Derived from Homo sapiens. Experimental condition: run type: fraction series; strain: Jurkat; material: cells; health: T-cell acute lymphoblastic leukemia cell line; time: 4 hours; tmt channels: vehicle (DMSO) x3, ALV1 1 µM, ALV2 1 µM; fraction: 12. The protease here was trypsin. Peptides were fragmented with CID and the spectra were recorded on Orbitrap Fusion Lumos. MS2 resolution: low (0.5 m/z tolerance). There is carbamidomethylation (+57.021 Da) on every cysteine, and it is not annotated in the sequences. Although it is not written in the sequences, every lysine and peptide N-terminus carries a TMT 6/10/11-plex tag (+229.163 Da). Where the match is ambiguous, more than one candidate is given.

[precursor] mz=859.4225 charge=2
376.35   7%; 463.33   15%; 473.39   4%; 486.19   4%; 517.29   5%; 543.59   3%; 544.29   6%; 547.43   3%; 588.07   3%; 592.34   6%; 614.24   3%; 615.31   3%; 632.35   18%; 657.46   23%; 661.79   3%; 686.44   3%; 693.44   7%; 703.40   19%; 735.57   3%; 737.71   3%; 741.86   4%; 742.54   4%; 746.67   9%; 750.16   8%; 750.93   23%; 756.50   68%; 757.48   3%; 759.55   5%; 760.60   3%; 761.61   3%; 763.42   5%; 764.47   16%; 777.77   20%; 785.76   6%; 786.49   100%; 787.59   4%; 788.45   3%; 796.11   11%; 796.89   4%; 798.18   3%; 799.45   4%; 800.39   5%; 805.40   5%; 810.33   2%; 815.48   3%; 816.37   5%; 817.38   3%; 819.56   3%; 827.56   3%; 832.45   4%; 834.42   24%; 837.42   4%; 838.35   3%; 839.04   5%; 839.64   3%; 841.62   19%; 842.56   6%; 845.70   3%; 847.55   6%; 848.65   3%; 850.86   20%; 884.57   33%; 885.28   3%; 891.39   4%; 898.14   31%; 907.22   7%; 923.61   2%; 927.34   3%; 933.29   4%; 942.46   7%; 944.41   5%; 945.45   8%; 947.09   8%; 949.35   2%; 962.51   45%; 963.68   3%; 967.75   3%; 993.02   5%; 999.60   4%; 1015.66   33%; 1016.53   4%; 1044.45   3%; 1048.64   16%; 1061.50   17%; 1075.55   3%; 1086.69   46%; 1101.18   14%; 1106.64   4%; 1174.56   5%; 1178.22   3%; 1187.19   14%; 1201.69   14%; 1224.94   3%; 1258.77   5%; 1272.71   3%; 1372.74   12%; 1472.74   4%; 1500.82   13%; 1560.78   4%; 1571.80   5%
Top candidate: ENALVQMADGNQAQ (near certain)
Modified residues: only the fixed ones
Molecular formula: C67[13C]4H117N20[15N]O26S
Calculated mass: 1716.8304 Da
Error: +0.0 ppm
Explained intensity: 44%
Backbone bonds with an ion: 12 of 13
Protein: Polypyrimidine tract-binding protein 1 (PTBP1, P26599)
Location: 401-414
Measured neutral mass: 1716.830 Da
Specificity: one end was not made by the enzyme
Peak assignments: 473.39 (b2), 517.29 (y5), 544.29 (b3), 632.35 (y6), 657.46 (b4), 686.44 (y7-NH3), 703.40 (y7), 756.50 (b5), 757.48 (b5+i), 816.37 (y8-H2O), 834.42 (y8), 884.57 (b6), 944.41 (y9-H2O), 945.45 (y9-NH3), 962.51 (y9), 963.68 (y9+i), 1015.66 (b7), 1016.53 (b7+i), 1061.50 (y10), 1086.69 (b8), 1174.56 (y11), 1201.69 (b9), 1258.77 (b10), 1372.74 (b11), 1500.82 (b12), 1571.80 (b13)